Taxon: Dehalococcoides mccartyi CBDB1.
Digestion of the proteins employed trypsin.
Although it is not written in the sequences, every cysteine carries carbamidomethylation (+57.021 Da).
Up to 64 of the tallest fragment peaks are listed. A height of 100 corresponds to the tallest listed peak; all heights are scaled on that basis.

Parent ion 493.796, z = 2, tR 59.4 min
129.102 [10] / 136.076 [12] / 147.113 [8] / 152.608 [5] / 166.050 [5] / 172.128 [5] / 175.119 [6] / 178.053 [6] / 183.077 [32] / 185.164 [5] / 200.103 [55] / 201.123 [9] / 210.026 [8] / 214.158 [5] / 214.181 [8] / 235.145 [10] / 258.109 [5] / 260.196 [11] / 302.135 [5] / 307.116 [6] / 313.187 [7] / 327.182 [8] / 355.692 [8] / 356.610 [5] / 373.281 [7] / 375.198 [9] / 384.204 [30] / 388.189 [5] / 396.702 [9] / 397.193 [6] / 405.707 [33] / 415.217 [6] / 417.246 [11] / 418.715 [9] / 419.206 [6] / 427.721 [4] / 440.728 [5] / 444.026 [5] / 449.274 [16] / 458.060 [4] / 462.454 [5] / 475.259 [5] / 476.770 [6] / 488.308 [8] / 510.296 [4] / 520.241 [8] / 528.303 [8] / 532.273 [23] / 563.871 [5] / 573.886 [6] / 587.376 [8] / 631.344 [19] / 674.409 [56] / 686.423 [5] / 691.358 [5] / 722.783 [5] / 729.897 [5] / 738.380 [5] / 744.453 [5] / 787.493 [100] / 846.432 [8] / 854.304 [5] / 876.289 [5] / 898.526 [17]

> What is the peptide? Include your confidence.
AQISVDILK (high, 99%)

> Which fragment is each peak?
787.493 is y7 | 674.409 is y6 | 200.103 is b2 | 183.077 is b2-NH3 | 898.526 is y8-NH3 | 449.274 is y8-H2O++ | 260.196 is y2 | 129.102 is y1-H2O | 201.123 is IS internal | 488.308 is y4 | 147.113 is y1 | 587.376 is y5 | 373.281 is y3 | 313.187 is b3 | 415.217 is ISVD internal | 302.135 is SVD internal

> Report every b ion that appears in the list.
b2 and b3.